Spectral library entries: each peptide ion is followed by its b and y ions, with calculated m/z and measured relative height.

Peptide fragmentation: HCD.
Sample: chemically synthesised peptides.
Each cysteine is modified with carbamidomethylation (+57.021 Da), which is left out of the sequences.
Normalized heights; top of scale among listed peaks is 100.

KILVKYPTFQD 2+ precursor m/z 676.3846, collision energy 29
- 607.272 | 100 y5
- 1110.583 | 76 y9
- 770.336 | 48 y6
- 262.103 | 43 y2
- 898.430 | 41 y7
- 454.339 | 37 b4
- 997.499 | 37 y8
- 242.186 | 30 b2
- 745.497 | 26 b6
- 355.270 | 24 b3
- 1090.666 | 24 b9
- 609.866 | 22 b10++
- 1223.667 | 20 y10
- 409.172 | 17 y3
- 582.434 | 13 b5
- 943.598 | 11 b8
- 545.837 | 7 b9++
- 134.045 | 4 y1
- 510.219 | 2 y4
- 842.550 | 2 b7

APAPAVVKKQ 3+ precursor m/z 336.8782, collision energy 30
- 385.250 | 100 y7++
- 169.097 | 67 b2
- 337.187 | 33 b4
- 672.440 | 29 y6
- 502.335 | 28 y4
- 275.171 | 25 y2
- 403.266 | 23 y3
- 601.403 | 21 y5
- 769.493 | 15 y7
- 147.076 | 14 y1
- 240.134 | 14 b3
- 420.769 | 11 y8++
- 336.724 | 9 y6++
- 251.671 | 5 y4++

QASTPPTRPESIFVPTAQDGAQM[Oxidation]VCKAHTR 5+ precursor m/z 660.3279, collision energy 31
- 893.920 | 100 y16++
- 596.282 | 82 y16+++
- 695.322 | 63 y12++
- 637.808 | 58 y11++
- 794.870 | 42 y14++
- 633.328 | 35 b12++
- 759.351 | 35 y13++
- 845.393 | 35 y15++
- 772.388 | 29 y6
- 200.103 | 28 b2
- 175.119 | 25 y1
- 706.862 | 24 b13++
- 576.786 | 20 b11++
- 413.226 | 19 y3
- 484.263 | 17 y4
- 871.457 | 17 y7
- 388.183 | 15 b4
- 609.298 | 15 y10++
- 756.396 | 14 b14++
- 276.167 | 13 y2
- 612.358 | 11 y5
- 509.750 | 7 y8++
- 530.249 | 7 y14+++
- 533.270 | 7 b10++
- 386.698 | 6 y6++
- 1389.636 | 6 y12
- 1274.609 | 5 y11
- 1412.717 | 5 b13

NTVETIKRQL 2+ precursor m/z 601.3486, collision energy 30
- 887.531 | 100 y7
- 216.098 | 56 b2
- 758.488 | 52 y6
- 493.803 | 51 y8++
- 986.599 | 48 y8
- 132.102 | 36 y1
- 416.262 | 26 y3
- 657.441 | 22 y5
- 315.166 | 15 b3
- 535.801 | 15 b9++
- 444.269 | 13 y7++
- 379.748 | 9 y6++

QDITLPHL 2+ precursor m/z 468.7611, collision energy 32
- 366.214 | 100 y3
- 269.161 | 39 y2
- 580.345 | 22 y5
- 244.093 | 13 b2
- 479.298 | 12 y4
- 693.429 | 8 y6
- 403.214 | 6 b7++
- 132.102 | 4 y1
- 808.456 | 4 y7
- 357.177 | 2 b3

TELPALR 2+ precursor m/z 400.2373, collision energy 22
- 456.293 | 100 y4
- 231.098 | 86 b2
- 569.377 | 63 y5
- 344.182 | 13 b3
- 285.192 | 12 y5++
- 228.650 | 11 y4++
- 698.420 | 5 y6
- 175.119 | 2 y1
- 359.240 | 2 y3

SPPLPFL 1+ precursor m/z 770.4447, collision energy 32
- 282.145 | 100 b3
- 376.223 | 92 y3
- 395.229 | 64 b4
- 683.413 | 32 y6
- 185.092 | 30 b2
- 279.170 | 18 y2
- 586.360 | 6 y5
- 639.350 | 5 b6
- 489.307 | 4 y4
- 492.282 | 3 b5

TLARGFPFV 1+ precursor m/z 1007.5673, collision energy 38
- 362.207 | 100 y3
- 215.139 | 88 b2
- 442.277 | 67 b4
- 265.155 | 51 y2
- 286.176 | 23 b3
- 499.299 | 23 b5
- 646.367 | 19 b6
- 509.276 | 15 y4
- 890.488 | 13 b8
- 722.398 | 11 y6
- 793.436 | 8 y7
- 906.520 | 7 y8